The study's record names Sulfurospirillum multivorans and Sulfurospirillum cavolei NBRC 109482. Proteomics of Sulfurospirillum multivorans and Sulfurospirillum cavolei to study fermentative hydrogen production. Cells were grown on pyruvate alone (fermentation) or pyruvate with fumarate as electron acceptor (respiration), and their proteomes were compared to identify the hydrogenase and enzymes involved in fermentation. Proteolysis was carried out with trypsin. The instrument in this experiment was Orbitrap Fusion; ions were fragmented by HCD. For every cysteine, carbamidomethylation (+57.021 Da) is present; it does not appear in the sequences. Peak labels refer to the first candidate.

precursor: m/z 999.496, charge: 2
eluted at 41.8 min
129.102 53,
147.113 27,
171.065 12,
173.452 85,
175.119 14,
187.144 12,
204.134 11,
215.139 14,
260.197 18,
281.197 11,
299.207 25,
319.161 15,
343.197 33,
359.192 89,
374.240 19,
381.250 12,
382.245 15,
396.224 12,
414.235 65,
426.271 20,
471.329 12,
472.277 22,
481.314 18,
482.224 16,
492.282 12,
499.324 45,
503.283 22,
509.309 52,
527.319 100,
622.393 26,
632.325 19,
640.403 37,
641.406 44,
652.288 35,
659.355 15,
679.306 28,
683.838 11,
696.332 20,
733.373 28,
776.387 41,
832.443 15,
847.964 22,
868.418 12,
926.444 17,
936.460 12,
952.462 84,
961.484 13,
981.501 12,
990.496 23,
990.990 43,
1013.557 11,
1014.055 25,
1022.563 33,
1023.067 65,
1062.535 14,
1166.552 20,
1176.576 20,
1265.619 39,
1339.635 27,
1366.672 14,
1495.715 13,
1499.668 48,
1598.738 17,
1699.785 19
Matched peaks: 129.10 -> y1-H2O+, 147.11 -> y1+, 260.20 -> y2+, 281.20 -> b3-H2O+, 299.21 -> b3+, 374.24 -> y3+, 382.25 -> b4-H2O+, 471.33 -> a5+, 481.31 -> b5-H2O+, 499.32 -> b5+, 503.28 -> y4+, 632.33 -> y5+, 659.36 -> b6+, 683.84 -> b12++, 733.37 -> y6+, 832.44 -> y7+, 926.44 -> b16++, 936.46 -> b8+, 961.48 -> y8+, 990.50 -> prec-H2O++, 990.99 -> prec-NH3++, 1062.54 -> y9+, 1166.55 -> b10+, 1176.58 -> y10+, 1265.62 -> b11+, 1339.64 -> y11+, 1366.67 -> b12+, 1495.72 -> b13+, 1499.67 -> y12+, 1598.74 -> y13+, 1699.79 -> y14+
Proposed peptides:
1. KGITVCYNTEVTEENLK: confident, 99%
Formula: C85H140N22O31S
Theoretical neutral mass: 1996.9776 Da
Explained intensity: 39%
Bonds covered: 14 of 16
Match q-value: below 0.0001
Organism: Sulfurospirillum multivorans
Measured neutral mass: 1996.977 Da
Order taken from the database: K1-I3